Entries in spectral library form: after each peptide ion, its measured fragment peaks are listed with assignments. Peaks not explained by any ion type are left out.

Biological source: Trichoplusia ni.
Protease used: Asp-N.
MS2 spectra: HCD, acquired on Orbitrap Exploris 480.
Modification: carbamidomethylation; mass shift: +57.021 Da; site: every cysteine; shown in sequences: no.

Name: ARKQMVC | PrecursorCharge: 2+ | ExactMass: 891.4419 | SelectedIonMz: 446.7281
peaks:
	179.049,100.0 y1
	686.414,40.9 a6
	714.409,28.3 b6
	615.340,27.7 b5
	587.345,24.4 a5
	133.043,15.9 immonium C(cam)
	278.117,13.8 y2
	484.299,10.3 b4
	308.173,8.1 b5^2
	211.119,6.2 b2-NH3
	356.241,5.7 b3
	228.146,3.6 b2
	349.195,3.3 b6-NH3^2
	598.314,2.9 b5-NH3
	357.709,2.9 b6^2
	438.216,2.8 parent-NH3^2
	233.648,2.7 b4-H2O^2
	456.305,2.7 a4
	299.661,2.6 b5-NH3^2
	466.286,1.9 b4-H2O
	299.170,1.8 b5-H2O^2
	467.274,1.7 b4-NH3
	242.653,1.6 b4^2
Probability correct: 0.99

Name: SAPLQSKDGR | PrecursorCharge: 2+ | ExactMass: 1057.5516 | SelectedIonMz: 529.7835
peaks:
	450.749,100.0 y8^2
	690.356,52.4 y6
	562.297,50.5 y5
	900.491,42.0 y8
	232.140,36.7 y2
	183.150,32.6 internal PL-CO
	131.082,30.4 a2
	803.441,26.3 y7
	402.223,20.2 y7^2
	673.328,19.0 y6-NH3
	211.144,18.8 internal PL
	337.167,16.2 y6-NH3^2
	339.202,14.0 internal PLQ
	669.359,12.1 internal PLQSKD
	347.169,11.0 y3
	256.130,7.5 b3
Probability correct: 0.99

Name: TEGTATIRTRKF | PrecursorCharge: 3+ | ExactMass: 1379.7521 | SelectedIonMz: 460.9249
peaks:
	575.839,100.0 y10^2
	203.103,34.8 a2
	640.360,31.1 y11^2
	231.097,10.1 b2
	567.327,9.9 y10-NH3^2
	631.354,8.3 y11-H2O^2
	566.830,7.0 y10-H2O^2
	496.803,6.6 y8^2
	547.328,5.8 y9^2
	159.077,3.8 internal GT
	904.535,2.6 y7-NH3
	803.490,2.2 y6-NH3
	975.573,2.0 y8-NH3
	141.066,1.8 internal GT-H2O
	538.816,1.7 y9-NH3^2
	488.289,1.7 y8-NH3^2
	690.407,1.7 y5-NH3
	213.087,1.4 b2-H2O
	131.082,1.4 internal GT-CO
	187.072,1.3 internal EG
	452.772,1.3 y7-NH3^2
	270.109,1.2 b3-H2O
	288.119,1.2 b3
	294.181,1.2 y2
	551.330,1.2 y4
Probability correct: 0.99